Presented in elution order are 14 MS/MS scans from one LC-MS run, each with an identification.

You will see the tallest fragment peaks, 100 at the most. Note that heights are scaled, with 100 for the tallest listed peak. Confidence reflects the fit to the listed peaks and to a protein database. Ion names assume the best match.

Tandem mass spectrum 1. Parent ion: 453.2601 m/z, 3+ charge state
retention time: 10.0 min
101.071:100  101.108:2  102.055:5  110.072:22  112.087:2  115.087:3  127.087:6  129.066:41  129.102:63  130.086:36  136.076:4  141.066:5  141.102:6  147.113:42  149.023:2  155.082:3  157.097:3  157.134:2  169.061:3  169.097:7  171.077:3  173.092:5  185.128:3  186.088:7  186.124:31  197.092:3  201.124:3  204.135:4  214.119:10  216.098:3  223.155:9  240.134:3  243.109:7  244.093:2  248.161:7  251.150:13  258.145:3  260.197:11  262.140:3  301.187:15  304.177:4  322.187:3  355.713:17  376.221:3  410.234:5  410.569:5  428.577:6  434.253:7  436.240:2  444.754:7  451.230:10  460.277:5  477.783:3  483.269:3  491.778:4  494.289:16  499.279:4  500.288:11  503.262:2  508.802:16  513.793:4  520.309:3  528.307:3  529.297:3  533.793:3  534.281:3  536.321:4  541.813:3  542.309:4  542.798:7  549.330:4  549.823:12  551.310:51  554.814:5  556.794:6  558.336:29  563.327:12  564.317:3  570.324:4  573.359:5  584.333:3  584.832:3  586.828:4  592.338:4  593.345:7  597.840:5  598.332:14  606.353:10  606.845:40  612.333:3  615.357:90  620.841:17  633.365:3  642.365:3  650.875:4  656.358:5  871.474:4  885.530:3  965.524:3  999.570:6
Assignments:
ion	m/z
a2	101.071
imm. K	101.108
imm. R-NH3	112.087
b2	129.066
y1-H2O	129.102
y1-NH3	130.086
y1	147.113
int(AN)	186.088
int(NV-CO)	186.124
int(NV)	214.119
b3	243.109
y2	248.161
y11 3+	434.253
y8-NH3 2+	500.288
y8 2+	508.802
y9-H2O 2+	549.330
y9-NH3 2+	549.823
y9 2+	558.336
y10-H2O 2+	606.353
y10-NH3 2+	606.845
y10 2+	615.357
y5	633.365
y11-NH3 2+	642.365
y11 2+	650.875
y7-NH3	885.530
y8-NH3	999.570
Top candidate: GANVNLRRQTTK
How sure: almost certain
Formula: C55H100N22O18; Theoretical neutral mass: 1356.7586 Da; Bonds covered: 7 of 11

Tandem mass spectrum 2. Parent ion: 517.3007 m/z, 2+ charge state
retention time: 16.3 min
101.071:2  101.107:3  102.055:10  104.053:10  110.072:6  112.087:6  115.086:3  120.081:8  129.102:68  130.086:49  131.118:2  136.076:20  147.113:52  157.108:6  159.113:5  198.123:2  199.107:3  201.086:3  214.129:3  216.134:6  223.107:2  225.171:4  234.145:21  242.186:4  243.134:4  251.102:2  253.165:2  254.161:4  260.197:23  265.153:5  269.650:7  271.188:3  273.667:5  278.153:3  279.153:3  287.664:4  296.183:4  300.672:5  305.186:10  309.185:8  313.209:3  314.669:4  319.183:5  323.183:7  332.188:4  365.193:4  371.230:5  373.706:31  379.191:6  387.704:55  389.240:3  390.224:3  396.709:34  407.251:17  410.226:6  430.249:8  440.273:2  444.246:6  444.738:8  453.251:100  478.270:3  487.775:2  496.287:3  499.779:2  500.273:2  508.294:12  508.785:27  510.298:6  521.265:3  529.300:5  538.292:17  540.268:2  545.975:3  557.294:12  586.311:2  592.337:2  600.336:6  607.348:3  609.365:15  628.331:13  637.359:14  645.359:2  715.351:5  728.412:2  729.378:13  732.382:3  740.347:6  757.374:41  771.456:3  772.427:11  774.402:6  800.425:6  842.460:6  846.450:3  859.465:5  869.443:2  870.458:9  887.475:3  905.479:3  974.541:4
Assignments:
ion	m/z
imm. K	101.107
imm. E	102.055
imm. R-NH3	112.087
imm. F	120.081
y1-H2O	129.102
y1-NH3	130.086
y1	147.113
y2-H2O	242.186
y2	260.197
b4-NH3 2+	279.153
b4 2+	287.664
b2-NH3	296.183
b2	313.209
b5-NH3 2+	314.669
b5 2+	323.183
y3-H2O	371.230
b6-NH3 2+	379.191
b6 2+	387.704
y3	389.240
b3-NH3	410.226
b7 2+	444.246
prec-H2O 2+	508.294
prec-NH3 2+	508.785
b4-NH3	557.294
y5	607.348
b5-NH3	628.331
b5	645.359
b6-NH3	757.374
b6	774.402
b7-NH3	870.458
Top candidate: RRNFAELK
How sure: almost certain
Formula: C45H76N16O12; Theoretical neutral mass: 1032.5829 Da; Bonds covered: 6 of 7

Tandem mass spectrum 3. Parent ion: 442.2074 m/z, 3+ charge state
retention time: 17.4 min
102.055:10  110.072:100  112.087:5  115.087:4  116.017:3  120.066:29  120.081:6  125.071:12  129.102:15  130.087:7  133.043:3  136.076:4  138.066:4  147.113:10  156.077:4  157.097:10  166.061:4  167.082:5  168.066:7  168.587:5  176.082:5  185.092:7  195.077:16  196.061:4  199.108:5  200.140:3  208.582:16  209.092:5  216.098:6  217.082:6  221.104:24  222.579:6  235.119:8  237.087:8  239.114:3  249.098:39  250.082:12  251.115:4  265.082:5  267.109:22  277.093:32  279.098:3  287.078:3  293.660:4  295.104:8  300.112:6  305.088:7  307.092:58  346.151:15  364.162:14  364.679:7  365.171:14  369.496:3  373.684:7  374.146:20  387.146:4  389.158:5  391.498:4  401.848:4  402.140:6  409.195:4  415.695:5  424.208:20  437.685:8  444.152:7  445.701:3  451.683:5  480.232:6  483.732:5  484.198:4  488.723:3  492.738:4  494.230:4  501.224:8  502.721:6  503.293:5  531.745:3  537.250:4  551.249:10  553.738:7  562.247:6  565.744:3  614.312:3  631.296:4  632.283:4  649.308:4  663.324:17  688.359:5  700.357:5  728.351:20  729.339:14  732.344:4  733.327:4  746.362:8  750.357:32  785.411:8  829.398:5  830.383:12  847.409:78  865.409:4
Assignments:
ion	m/z
y1-H2O	102.055
imm. H	110.072
imm. R-NH3	112.087
y1	120.066
imm. C(cam)	133.043
b2-NH3	195.077
y2-H2O	216.098
y2-NH3	217.082
int(PEH-H2O)	346.151
int(PEH)	364.162
y7-NH3 2+	415.695
y7 2+	424.208
y8-H2O 2+	483.732
y8 2+	492.738
int(PSC[Carbamidomethyl]R)	501.224
y4	503.293
b9-H2O 2+	537.250
int(PSC[Carbamidomethyl]RL)	614.312
y5	663.324
int(PSC[Carbamidomethyl]RLN)	728.351
y6-H2O	732.344
y6-NH3	733.327
y6	750.357
y7-H2O	829.398
y7-NH3	830.383
y7	847.409
Top candidate: NPEHPSC[Carbamidomethyl]RLNT
How sure: almost certain
Formula: C53H85N19O19S; Theoretical neutral mass: 1323.5990 Da; Bonds covered: 6 of 10

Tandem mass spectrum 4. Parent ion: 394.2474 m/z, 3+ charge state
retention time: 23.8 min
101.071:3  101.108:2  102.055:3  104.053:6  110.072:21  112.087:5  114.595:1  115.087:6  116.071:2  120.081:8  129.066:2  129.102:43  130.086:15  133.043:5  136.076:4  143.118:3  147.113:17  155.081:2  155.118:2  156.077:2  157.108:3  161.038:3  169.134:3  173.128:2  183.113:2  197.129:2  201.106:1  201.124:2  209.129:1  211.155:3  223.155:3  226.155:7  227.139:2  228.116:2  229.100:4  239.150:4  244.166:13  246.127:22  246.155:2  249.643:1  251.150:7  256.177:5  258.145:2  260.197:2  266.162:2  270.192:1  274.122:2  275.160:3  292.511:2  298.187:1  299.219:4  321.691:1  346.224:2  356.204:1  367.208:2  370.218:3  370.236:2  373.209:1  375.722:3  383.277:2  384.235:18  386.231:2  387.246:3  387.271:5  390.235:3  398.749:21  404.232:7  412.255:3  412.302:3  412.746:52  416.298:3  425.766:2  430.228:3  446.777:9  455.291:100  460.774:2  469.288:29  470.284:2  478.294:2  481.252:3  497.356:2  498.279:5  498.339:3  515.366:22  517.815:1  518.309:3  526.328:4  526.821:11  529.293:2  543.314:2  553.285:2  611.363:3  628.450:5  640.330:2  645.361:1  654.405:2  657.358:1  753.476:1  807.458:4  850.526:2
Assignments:
ion	m/z
imm. Q	101.071
imm. K	101.108
imm. R-NH3	112.087
b2-NH3 2+	120.081
y1-H2O	129.102
y1-NH3	130.086
y1	147.113
y2-H2O	226.155
y2-NH3	227.139
b2-NH3	239.150
y2	244.166
b4 2+	249.643
b2	256.177
b3	370.218
b6-NH3 2+	375.722
b6 2+	384.235
b7-NH3 2+	404.232
b7 2+	412.746
b8-NH3 2+	460.774
b8 2+	469.288
a4	470.284
b4-NH3	481.252
b4	498.279
b9 2+	517.815
b5	611.363
b7-NH3	807.458
Top candidate: RVNQLRGIPK
How sure: almost certain
Formula: C51H93N19O13; Theoretical neutral mass: 1179.7200 Da; Bonds covered: 8 of 9

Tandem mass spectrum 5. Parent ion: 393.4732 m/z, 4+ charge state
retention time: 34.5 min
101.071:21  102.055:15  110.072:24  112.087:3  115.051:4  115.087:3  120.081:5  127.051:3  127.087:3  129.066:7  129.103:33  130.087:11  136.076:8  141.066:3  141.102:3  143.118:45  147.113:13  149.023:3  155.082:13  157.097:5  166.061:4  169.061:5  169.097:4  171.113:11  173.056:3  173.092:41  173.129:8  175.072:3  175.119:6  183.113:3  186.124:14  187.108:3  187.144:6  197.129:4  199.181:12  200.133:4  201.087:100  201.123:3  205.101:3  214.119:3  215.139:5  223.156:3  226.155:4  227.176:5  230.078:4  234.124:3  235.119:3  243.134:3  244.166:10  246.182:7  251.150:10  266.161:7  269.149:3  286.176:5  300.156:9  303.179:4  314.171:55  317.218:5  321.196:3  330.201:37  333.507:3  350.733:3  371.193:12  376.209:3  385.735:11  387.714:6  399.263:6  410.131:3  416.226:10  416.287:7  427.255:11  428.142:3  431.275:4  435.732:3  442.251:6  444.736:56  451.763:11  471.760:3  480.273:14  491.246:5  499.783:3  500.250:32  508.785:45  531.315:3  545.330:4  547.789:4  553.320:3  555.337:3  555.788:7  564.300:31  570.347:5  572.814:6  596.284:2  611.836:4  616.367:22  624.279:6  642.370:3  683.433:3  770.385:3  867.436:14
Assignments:
ion	m/z
imm. Q	101.071
imm. E	102.055
imm. R-NH3	112.087
y1-H2O	129.103
y1-NH3	130.087
y1	147.113
a2	173.092
b2	201.087
int(GGD)	230.078
a3	286.176
b3	314.171
y5 2+	350.733
y6-NH3 2+	385.735
a4	399.263
b4	427.255
y3	431.275
y7 2+	451.763
y8-NH3 2+	471.760
y8 2+	480.273
y9-H2O 2+	499.783
y9 2+	508.785
y10-NH3 2+	564.300
y4-NH3	570.347
y10 2+	572.814
y5-NH3	683.433
Top candidate: AELLQGGDSLRQRK
How sure: almost certain
Formula: C65H115N23O22; Theoretical neutral mass: 1569.8587 Da; Bonds covered: 9 of 13

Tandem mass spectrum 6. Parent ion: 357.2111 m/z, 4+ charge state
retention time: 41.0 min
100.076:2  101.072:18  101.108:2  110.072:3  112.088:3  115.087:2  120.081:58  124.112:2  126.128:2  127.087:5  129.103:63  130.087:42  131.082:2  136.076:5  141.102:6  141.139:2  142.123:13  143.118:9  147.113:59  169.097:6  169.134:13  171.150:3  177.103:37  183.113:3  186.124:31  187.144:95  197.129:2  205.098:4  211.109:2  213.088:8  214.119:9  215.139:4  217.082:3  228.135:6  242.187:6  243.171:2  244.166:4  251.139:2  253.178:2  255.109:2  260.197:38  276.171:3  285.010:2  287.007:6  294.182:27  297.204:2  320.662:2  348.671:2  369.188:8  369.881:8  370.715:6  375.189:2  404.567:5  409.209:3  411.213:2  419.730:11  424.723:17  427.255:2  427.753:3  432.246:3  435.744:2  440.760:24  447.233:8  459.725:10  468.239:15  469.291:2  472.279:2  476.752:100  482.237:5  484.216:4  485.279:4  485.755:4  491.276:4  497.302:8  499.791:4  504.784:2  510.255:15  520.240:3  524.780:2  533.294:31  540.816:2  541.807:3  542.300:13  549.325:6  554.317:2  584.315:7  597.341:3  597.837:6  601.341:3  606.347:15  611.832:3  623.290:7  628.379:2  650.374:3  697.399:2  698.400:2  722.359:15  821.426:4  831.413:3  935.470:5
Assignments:
ion	m/z
imm. K	101.108
imm. R-NH3	112.088
y1-H2O	129.103
y1-NH3	130.087
y1	147.113
a2	187.144
b2-H2O	197.129
b2	215.139
y2-H2O	242.187
y2-NH3	243.171
y2	260.197
int(DRP)	369.188
y10 3+	404.567
int(NVVR)	469.291
y4	472.279
int(DRPD)	484.216
y8-NH3 2+	491.276
y8 2+	499.791
y9-NH3 2+	540.816
y9 2+	549.325
y10-H2O 2+	597.341
y10-NH3 2+	597.837
y10 2+	606.347
y5	628.379
Top candidate: TINVVRDRPDIK
How sure: almost certain
Formula: C61H108N20O19; Theoretical neutral mass: 1424.8100 Da; Bonds covered: 7 of 11

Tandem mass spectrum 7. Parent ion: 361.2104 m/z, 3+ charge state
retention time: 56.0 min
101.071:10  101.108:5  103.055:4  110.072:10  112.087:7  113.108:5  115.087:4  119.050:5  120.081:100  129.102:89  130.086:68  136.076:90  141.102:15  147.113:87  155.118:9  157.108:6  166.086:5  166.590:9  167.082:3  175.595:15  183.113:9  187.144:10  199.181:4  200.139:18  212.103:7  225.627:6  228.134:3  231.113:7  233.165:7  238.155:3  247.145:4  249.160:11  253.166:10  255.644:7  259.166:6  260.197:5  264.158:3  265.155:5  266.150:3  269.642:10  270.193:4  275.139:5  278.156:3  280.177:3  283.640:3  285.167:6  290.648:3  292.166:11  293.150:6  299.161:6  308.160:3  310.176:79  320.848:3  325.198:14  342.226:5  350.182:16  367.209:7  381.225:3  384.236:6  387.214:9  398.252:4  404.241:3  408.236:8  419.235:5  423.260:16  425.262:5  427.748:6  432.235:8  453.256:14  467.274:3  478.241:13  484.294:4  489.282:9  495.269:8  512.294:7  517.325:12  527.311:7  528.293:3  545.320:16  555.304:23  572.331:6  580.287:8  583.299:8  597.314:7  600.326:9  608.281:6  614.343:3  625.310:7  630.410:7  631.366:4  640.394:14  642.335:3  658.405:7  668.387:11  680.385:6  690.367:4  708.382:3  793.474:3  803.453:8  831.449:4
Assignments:
ion	m/z
imm. Q	101.071
imm. K	101.108
imm. R-NH3	112.087
imm. F	120.081
y1-H2O	129.102
y1-NH3	130.086
imm. Y	136.076
y1	147.113
a2	200.139
b2	228.134
int(LR)	270.193
int(RQ)	285.167
y2-H2O	292.166
y2-NH3	293.150
y2	310.176
b3-NH3	367.209
b3	384.236
int(LRQ)	398.252
y6-NH3 2+	419.235
y3	423.260
y6 2+	427.748
int(RQF)	432.235
y7 2+	484.294
b4-NH3	495.269
b4	512.294
int(LRQF)	545.320
b5-NH3	642.335
Top candidate: NLRQFIYK
How sure: almost certain
Formula: C51H80N14O12; Theoretical neutral mass: 1080.6080 Da; Bonds covered: 7 of 7

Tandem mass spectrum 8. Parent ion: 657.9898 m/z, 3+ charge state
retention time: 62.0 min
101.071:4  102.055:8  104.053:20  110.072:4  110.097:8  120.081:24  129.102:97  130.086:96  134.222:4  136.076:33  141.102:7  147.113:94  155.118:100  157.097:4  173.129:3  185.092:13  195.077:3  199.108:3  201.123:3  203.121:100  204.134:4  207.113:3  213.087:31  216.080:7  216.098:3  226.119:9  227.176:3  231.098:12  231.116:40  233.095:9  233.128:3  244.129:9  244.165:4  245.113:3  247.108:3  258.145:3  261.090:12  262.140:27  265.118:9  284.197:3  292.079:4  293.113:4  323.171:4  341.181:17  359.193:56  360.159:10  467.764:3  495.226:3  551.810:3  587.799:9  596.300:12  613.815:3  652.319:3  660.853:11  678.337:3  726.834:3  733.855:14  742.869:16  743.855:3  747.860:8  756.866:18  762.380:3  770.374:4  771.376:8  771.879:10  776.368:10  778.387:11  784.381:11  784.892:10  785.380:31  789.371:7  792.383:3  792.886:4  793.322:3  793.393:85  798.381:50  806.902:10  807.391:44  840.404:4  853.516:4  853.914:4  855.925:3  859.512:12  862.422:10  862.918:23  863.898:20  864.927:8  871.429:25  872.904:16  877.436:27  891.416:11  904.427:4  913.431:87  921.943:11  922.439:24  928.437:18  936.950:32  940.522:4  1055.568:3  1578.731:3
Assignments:
ion	m/z
imm. E	102.055
imm. M	104.053
y1-H2O	129.102
y1-NH3	130.086
imm. Y	136.076
y1	147.113
int(PD-CO)	185.092
int(TP)	199.108
a2	203.121
int(PD)	213.087
b2	231.116
int(ME-CO)	233.095
y2-H2O	244.129
y2-NH3	245.113
int(ME)	261.090
y2	262.140
int(EY-CO)	265.118
int(EY)	293.113
y3-H2O	341.181
y3	359.193
b3	360.159
b9 2+	596.300
prec-NH3 3+	652.319
y11 2+	660.853
b12-H2O 2+	747.860
b12 2+	756.866
b13-H2O 2+	798.381
y13 2+	806.902
b13 2+	807.391
b14 2+	855.925
y14-H2O 2+	862.422
y14-NH3 2+	862.918
y14 2+	871.429
b15-H2O 2+	904.427
b15 2+	913.431
y15-NH3 2+	928.437
y15 2+	936.950
Top candidate: VMEYENRIRAYSTPDK
How sure: almost certain
Formula: C85H134N24O28S; Theoretical neutral mass: 1970.9520 Da; Bonds covered: 9 of 15

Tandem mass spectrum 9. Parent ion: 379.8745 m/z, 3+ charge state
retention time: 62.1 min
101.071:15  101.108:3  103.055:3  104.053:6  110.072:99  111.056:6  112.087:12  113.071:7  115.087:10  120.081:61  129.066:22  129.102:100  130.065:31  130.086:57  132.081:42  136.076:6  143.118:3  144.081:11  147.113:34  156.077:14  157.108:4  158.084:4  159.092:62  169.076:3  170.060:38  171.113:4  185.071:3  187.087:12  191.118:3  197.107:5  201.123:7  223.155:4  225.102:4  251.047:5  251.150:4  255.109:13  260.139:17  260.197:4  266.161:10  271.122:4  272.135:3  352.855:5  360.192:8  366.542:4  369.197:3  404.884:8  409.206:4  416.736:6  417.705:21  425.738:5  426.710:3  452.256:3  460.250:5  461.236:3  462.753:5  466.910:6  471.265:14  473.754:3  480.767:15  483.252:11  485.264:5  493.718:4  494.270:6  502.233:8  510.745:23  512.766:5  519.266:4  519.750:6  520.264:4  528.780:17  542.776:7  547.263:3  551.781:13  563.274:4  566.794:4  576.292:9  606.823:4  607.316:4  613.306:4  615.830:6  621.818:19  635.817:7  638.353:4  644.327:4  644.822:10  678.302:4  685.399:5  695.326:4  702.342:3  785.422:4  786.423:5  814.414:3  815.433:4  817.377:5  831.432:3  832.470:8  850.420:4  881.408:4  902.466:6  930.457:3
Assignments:
ion	m/z
imm. K	101.108
imm. M	104.053
imm. R-NH3	112.087
imm. F	120.081
y1-H2O	129.102
y1-NH3	130.086
a2	143.118
y1	147.113
b2	171.113
y2	260.197
y9-CH4SO 2+	480.767
y9 2+	512.766
y6-CH4SO	685.399
y7-CH4SO	832.470
Top candidate: IGAFGREM[Oxidation]LK
How sure: highly likely
Formula: C50H84N14O14S; Theoretical neutral mass: 1136.6012 Da; Bonds covered: 4 of 9

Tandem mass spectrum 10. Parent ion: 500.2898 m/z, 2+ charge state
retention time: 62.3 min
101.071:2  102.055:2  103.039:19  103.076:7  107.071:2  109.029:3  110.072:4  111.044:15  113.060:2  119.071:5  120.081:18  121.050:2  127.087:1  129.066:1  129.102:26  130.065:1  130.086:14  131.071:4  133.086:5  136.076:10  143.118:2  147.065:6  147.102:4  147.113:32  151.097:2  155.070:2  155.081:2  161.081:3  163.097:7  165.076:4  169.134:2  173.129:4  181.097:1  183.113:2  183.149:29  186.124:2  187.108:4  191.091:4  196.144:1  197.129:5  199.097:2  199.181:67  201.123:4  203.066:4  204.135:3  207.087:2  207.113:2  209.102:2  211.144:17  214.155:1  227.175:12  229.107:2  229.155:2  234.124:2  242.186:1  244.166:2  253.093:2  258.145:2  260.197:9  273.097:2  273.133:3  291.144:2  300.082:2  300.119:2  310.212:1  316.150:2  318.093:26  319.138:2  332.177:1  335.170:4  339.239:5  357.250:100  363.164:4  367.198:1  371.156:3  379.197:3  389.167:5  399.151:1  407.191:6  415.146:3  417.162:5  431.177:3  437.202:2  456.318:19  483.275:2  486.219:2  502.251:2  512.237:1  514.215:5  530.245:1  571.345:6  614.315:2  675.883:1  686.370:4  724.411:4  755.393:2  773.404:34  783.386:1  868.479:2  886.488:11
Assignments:
ion	m/z
y1-H2O	129.102
y1-NH3	130.086
y1	147.113
int(VP-CO)	169.134
int(LS-CO)	173.129
int(LS-H2O)	183.113
int(PI-CO)	183.149
int(VP)	197.129
a2	199.181
int(LS)	201.123
int(SD)	203.066
int(PI)	211.144
b2	227.175
y2-H2O	242.186
y2	260.197
int(SDD-H2O)	300.082
int(VPI)	310.212
int(LSD)	316.150
int(SDD)	318.093
y3-H2O	339.239
y3	357.250
int(SDDV)	417.162
int(LSDD)	431.177
y4	456.318
y5	571.345
y6	686.370
y7-H2O	755.393
y7	773.404
y8-H2O	868.479
y8	886.488
Top candidate: ILSDDVPIK
How sure: almost certain
Formula: C45H78N10O15; Theoretical neutral mass: 998.5648 Da; Bonds covered: 8 of 8

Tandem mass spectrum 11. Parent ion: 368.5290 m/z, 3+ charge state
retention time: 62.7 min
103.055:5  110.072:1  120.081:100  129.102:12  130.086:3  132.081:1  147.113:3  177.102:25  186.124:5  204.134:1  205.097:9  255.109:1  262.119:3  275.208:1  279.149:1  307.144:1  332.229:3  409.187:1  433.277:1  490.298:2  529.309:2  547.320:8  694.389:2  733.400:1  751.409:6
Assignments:
ion	m/z
y1-H2O	129.102
y1-NH3	130.086
y1	147.113
y4	490.298
y5-H2O	529.309
y5	547.320
Top candidate: NIVDDGKSQK
How sure: highly likely
Formula: C45H78N14O18; Theoretical neutral mass: 1102.5619 Da; Bonds covered: 3 of 9
Probably mixed in: FGFGFGGTGKK/3 at m/z 368.19, with b2 205.097, y2 275.208, y3 332.229, b4 409.187, y4 433.277, y7 694.389, y8 751.409

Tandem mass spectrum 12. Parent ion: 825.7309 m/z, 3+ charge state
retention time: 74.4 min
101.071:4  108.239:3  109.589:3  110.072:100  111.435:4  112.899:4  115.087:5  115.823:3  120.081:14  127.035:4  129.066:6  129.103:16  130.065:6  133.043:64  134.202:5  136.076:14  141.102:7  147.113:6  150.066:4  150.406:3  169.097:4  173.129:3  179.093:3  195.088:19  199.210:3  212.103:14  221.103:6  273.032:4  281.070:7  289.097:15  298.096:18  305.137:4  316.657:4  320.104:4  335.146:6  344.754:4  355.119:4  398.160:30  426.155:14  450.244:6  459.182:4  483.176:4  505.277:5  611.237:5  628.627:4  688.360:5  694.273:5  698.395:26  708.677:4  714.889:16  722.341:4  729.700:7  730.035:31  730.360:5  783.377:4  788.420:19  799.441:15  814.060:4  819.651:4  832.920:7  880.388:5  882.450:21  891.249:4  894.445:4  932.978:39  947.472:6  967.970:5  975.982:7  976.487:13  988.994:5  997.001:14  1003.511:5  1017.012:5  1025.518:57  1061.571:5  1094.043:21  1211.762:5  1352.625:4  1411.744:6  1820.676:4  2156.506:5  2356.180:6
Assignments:
ion	m/z
a2	101.071
imm. H	110.072
imm. F	120.081
b2	129.066
imm. C(cam)	133.043
imm. Y	136.076
int(HG)	195.088
b3	289.097
int(C[Carbamidomethyl]H)	298.096
int(C[Carbamidomethyl]HG)	355.119
a4	398.160
b4	426.155
b5	483.176
b6	611.237
b7-H2O	694.273
y6	698.395
y12 2+	714.889
y19 3+	729.700
y13 2+	788.420
y7	799.441
b16-H2O 2+	880.388
y15 2+	882.450
y16 2+	932.978
y17 2+	997.001
y18-NH3 2+	1017.012
y18 2+	1025.518
y9	1061.571
y19 2+	1094.043
y12-NH3	1411.744
Top candidate: GAC[Carbamidomethyl]HGQTGMFPRNYVTPVNRNV
How sure: almost certain
Formula: C105H163N35O31S2; Theoretical neutral mass: 2474.1696 Da; Bonds covered: 11 of 21

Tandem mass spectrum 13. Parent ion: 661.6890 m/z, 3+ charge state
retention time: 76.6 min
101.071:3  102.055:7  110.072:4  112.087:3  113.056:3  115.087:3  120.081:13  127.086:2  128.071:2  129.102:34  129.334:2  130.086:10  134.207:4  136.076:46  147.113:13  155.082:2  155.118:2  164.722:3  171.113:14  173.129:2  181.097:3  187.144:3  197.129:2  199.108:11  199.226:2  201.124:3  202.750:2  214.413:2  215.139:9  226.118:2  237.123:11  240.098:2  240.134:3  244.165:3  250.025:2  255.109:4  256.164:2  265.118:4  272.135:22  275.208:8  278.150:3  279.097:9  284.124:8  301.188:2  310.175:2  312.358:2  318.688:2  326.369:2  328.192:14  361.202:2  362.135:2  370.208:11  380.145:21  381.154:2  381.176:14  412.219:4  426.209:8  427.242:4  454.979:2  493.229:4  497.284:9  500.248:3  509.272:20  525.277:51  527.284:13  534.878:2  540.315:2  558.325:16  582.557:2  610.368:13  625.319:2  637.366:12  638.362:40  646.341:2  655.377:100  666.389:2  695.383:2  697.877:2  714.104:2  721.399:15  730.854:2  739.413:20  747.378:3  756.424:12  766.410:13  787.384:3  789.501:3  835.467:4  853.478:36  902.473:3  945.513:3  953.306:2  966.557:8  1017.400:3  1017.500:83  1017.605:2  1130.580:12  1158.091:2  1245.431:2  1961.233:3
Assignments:
ion	m/z
imm. E	102.055
imm. R-NH3	112.087
int(PG-CO)	127.086
y1-H2O	129.102
y1-NH3	130.086
imm. Y	136.076
y1	147.113
int(PG)	155.082
int(PT-CO)	171.113
int(PT-H2O)	181.097
int(IT-CO)	187.144
int(IT-H2O)	197.129
int(PT)	199.108
int(IT)	215.139
int(TY-CO)	237.123
b2-NH3	255.109
int(TY)	265.118
b2	272.135
y2	275.208
int(YD)	279.097
int(PGE)	284.124
y6 2+	328.192
b7-H2O 2+	361.202
int(TYD-H2O)	362.135
b7 2+	370.208
int(TYD)	380.145
int(PPGE)	381.176
int(PGEK)	412.219
b4	426.209
y8 2+	427.242
int(ITYD)	493.229
a5	497.284
b9-H2O 2+	500.248
int(PPGEK)	509.272
b5	525.277
y5-H2O	540.315
y5	558.325
a6	610.368
y6-H2O	637.366
b6	638.362
y6	655.377
b7-H2O	721.399
b7	739.413
y7	756.424
y8-H2O	835.467
y8	853.478
b8	902.473
y9	966.557
b9	1017.500
b10	1130.580
Top candidate: RDPGVITYDLPTPPGEKK
How sure: almost certain
Formula: C89H143N23O28; Theoretical neutral mass: 1982.0473 Da; Bonds covered: 13 of 17

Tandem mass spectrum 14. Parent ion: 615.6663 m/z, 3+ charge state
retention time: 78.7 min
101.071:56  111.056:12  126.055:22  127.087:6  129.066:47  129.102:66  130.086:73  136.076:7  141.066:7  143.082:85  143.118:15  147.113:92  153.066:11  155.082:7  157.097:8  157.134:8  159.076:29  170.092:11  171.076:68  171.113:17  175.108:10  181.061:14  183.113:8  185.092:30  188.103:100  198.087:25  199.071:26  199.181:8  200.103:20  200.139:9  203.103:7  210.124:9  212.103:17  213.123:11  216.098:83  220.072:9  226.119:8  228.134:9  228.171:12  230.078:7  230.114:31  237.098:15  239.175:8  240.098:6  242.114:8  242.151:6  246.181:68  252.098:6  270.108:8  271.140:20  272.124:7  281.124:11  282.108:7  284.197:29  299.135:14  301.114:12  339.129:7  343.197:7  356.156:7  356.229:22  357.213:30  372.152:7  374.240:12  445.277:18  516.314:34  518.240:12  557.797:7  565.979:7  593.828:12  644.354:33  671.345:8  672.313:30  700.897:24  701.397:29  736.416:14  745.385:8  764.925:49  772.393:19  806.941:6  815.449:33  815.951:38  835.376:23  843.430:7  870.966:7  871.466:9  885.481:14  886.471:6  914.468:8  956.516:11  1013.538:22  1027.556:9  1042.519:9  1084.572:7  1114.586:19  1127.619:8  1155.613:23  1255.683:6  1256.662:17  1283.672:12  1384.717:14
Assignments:
ion	m/z
imm. Q	101.071
y1-H2O	129.102
y1-NH3	130.086
y1	147.113
a2	188.103
b2-H2O	198.087
b2-NH3	199.071
int(TGA-H2O)	212.103
b2	216.098
y2-H2O	228.171
int(TGA)	230.114
int(GAL)	242.151
y2	246.181
int(AAQ)	271.140
b3-H2O	299.135
int(AND)	301.114
int(TGAL)	343.197
b4-H2O	356.156
y3-H2O	356.229
y3-NH3	357.213
int(ANDA)	372.152
y3	374.240
y4	445.277
y5	516.314
y11 2+	593.828
y12 2+	644.354
y13 2+	700.897
y13 2+ isotope	701.397
y14 2+	736.416
y7	745.385
y15 2+	764.925
y16-NH3 2+	806.941
y16 2+	815.449
y16 2+ isotope	815.951
Top candidate: NTTGALTTRLANDAAQVK
How sure: almost certain
Formula: C76H133N25O28; Theoretical neutral mass: 1843.9752 Da; Bonds covered: 12 of 17
Probably mixed in: GILLYGPPGC[Carbamidomethyl]GK/2 at m/z 616.33, with b2 171.113, b3 284.197, y5 518.240, y7 672.313, y8 835.376

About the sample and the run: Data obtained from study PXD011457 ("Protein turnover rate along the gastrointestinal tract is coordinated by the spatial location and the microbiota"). Taxon: Mus musculus. The sample: fraction: SAX fraction pH 11. The proteins underwent trypsin digestion. The technique used to fragment the peptides was HCD.